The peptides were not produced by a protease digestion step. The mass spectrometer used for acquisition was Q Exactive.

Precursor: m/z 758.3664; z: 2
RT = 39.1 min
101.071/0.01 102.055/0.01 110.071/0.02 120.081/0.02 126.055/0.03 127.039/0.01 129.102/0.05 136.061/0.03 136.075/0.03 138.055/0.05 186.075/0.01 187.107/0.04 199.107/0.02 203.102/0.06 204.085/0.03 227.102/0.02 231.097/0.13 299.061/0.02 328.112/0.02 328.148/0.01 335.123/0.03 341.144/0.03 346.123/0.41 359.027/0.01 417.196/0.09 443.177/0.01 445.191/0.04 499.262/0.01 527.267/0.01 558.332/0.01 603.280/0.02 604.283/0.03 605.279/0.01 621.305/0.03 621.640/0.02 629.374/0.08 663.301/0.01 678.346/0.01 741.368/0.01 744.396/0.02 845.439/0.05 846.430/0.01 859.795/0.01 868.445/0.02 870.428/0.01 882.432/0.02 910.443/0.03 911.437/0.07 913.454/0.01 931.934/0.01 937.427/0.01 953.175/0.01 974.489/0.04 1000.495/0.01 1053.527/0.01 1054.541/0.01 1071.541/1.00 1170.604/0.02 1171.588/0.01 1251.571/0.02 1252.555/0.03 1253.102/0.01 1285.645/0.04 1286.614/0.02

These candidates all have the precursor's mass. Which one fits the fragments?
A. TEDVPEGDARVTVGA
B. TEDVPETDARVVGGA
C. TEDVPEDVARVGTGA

B fits best. Matching b and y ions: 8 for A, 11 for B and 8 for C.

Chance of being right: 99%
Interpreted peaks: 558.332 [y6], 629.374 [y7], 744.396 [y8], 845.439 [y9], 974.489 [y10], 1071.541 [y11], 1170.604 [y12], 1285.645 [y13], 231.097 [b2], 346.123 [b3], 445.191 [b4], 1053.527 [y11-H2O], 527.267 [y11-H2O++], 328.112 [b3-H2O], 203.102 [a2], 417.196 [a4], 199.107 [int(PE-CO)], 227.102 [int(PE)], 328.148 [int(PET)], 443.177 [int(PETD)], 102.055 [immonium E]